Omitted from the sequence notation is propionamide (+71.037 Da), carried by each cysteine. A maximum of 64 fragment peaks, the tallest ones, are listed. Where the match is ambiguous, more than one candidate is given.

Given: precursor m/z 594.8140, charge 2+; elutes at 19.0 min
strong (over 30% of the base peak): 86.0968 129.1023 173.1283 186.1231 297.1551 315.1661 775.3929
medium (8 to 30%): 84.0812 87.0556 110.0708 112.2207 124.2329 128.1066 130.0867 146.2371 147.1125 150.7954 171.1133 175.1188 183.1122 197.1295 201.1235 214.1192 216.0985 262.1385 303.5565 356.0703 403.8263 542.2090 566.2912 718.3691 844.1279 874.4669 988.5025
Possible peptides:
* VTNVGSQQIDK (secure)
Modifications: none
Theoretical neutral mass: 1187.6146 Da
Precursor mass error: -1.0 ppm
Matched intensity: 76%
Cleavages seen: 6 of 10
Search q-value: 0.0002
Source protein: SCY1-like protein 2 (SCYL2, A6QLN8)
Residues: 637-647
Order not fixed by the main ion series: V1-T2, S6-I9
Fragment annotation:
- y1, 147.1125
- y2, 262.1385
- y6, 718.3691
- y7, 775.3929
- y8, 874.4669
- y9, 988.5025
- b2, 201.1235
- b3, 315.1661
- y1-H2O, 129.1023
- y1-NH3, 130.0867
- b2-H2O, 183.1122
- b3-H2O, 297.1551
- a2, 173.1283
- NV-CO internal, 186.1231
- NV internal, 214.1192
- TN internal, 216.0985
- imm(K-NH3), 84.0812
- imm(L/I), 86.0968
- imm(N), 87.0556

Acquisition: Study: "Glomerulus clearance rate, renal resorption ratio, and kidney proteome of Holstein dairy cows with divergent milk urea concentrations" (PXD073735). Sample species: Bos taurus. Conditions of this sample: strain: German Holstein; material: kidney cortex and medulla; medium: total mixed ration, 15% crude protein. Cleaved with trypsin. Which instrument? Q Exactive HF.